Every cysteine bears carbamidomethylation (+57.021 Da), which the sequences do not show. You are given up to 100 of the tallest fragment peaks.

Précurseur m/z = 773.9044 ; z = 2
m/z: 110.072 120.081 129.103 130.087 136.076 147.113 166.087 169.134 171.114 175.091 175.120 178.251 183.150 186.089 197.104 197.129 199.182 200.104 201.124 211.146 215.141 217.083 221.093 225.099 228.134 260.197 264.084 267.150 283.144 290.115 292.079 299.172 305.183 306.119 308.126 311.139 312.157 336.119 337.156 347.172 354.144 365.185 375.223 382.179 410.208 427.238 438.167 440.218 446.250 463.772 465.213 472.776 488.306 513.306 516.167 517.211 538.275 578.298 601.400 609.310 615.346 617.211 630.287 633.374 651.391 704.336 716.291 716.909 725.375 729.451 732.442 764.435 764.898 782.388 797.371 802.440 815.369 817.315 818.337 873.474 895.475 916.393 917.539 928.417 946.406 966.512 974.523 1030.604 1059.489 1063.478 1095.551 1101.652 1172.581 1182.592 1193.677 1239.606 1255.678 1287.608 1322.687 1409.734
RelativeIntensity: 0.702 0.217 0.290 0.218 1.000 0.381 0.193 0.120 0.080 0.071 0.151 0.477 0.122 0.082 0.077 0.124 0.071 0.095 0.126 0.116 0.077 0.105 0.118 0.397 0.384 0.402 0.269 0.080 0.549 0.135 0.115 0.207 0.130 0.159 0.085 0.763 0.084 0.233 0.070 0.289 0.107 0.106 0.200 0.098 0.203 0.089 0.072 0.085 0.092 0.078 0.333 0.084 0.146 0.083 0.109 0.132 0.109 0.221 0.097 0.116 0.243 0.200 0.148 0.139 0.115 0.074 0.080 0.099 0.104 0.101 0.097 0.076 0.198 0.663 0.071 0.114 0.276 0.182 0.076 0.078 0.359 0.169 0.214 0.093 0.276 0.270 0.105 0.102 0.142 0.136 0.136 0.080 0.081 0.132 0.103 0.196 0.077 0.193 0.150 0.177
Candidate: HSEYLGQMLLDLK
P(correct): 0.99
Competing matches: -
Modifications: none
Formula: C69H111N17O21S
Calculated mass: 1545.7861 Da
Error: +5.3 ppm
Explained intensity: 35%
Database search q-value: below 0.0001
Stretches of unproven order: G6-Q7
Interpreted peaks:
110.072: H immonium
129.103: y1-18
130.087: y1-17
136.076: Y immonium
147.113: y1
197.104: a2
225.099: b2
260.197: y2
299.172: int LGQ
354.144: b3
375.223: y3
488.306: y4
517.211: b4
601.400: y5
630.287: b5
732.442: y6
764.898: parent-18^2
797.371: b7-18
815.369: b7
946.406: b8
1030.604: y9
1059.489: b9
1172.581: b10
1193.677: y10
1287.608: b11
1322.687: y11
1409.734: y12

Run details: Taxonomy: Moorella thermoacetica ATCC 39073. Sample conditions: strain: ATCC 39073. Protein cleavage by trypsin. The spectra come from Orbitrap Fusion Lumos, and fragmentation was by HCD.